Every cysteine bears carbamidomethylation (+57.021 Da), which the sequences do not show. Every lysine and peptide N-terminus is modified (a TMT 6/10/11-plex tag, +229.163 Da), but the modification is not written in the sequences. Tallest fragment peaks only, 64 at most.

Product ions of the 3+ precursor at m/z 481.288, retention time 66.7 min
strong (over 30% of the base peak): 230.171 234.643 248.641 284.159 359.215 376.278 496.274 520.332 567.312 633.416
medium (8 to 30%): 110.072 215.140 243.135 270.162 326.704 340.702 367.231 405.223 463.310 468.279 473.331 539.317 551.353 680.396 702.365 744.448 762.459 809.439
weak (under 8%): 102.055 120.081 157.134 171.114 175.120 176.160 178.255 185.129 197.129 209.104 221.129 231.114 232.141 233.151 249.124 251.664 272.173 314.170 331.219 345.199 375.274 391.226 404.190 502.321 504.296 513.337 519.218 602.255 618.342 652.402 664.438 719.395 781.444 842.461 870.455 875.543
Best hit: EHALELGSK [99%]
Chemical formula: C58[13C]8H110N14[15N]2O19; Share of listed intensity explained: 80%; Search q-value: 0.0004; Protein match: 2-isopropylmalate synthase (leuA, Q24PE3); Location: 501-509; Protein's organism: Desulfitobacterium hafniense; Precursor neutral mass: 1440.842 Da
Labelled peaks: 376.278 [y1], 463.310 [y2], 520.332 [y3], 633.416 [y4], 762.459 [y5], 875.543 [y6], 359.215 [b1], 496.274 [b2], 248.641 [b2++], 567.312 [b3], 284.159 [b3++], 680.396 [b4], 340.702 [b4++], 809.439 [b5], 405.223 [b5++], 502.321 [y3-H2O], 251.664 [y3-H2O++], 744.448 [y5-H2O], 331.219 [a1], 468.279 [a2], 539.317 [a3], 652.402 [a4], 781.444 [a5], 157.134 [int. AL-CO], 171.114 [int. LG], 185.129 [int. AL], 209.104 [int. HA], 215.140 [int. LE-CO], 243.135 [int. LE], 314.170 [int. ALE], 102.055 [Imm-E], 110.072 [Imm-H], 230.171 [tag ion]

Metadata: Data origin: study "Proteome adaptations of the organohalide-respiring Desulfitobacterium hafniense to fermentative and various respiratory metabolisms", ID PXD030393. Sample species: Desulfitobacterium hafniense DCB-2. Protease: trypsin. Acquisition details: instrument Orbitrap Fusion Lumos, fragmentation HCD.